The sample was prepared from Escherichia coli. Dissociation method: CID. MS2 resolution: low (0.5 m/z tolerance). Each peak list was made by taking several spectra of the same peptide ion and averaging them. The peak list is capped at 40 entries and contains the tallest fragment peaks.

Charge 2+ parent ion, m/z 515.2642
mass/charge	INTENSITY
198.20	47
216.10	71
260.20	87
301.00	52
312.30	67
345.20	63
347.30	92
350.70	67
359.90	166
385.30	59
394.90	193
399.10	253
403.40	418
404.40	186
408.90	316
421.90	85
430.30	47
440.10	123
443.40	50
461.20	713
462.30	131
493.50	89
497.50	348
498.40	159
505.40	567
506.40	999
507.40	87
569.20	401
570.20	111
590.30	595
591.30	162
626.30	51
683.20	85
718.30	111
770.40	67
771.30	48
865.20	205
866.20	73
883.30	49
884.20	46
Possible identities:
- Q(pyro)LSQEGGSLK | 99%
Mods: cyclisation to pyroglutamate on Q1; Elemental formula: C43H72N12O17; Calculated monoisotopic mass: 1028.5138 Da; Share of listed intensity explained: 60%; Protein match: 2-methylcitrate synthase (prpC, P31660); Location: 293-302; Order not shown by the fragments: Q1-L2
Marked peaks:
260.20  y2
312.30  b3
347.30  y3
350.70  y7-H2O++
359.90  y7++
403.40  y8++
440.10  b4
461.20  y5
462.30  y5 M+1
506.40  precursor-H2O++
569.20  b5
570.20  b5 M+1
590.30  y6
591.30  y6 M+1
626.30  b6
683.20  b7
718.30  y7
770.40  b8
883.30  b9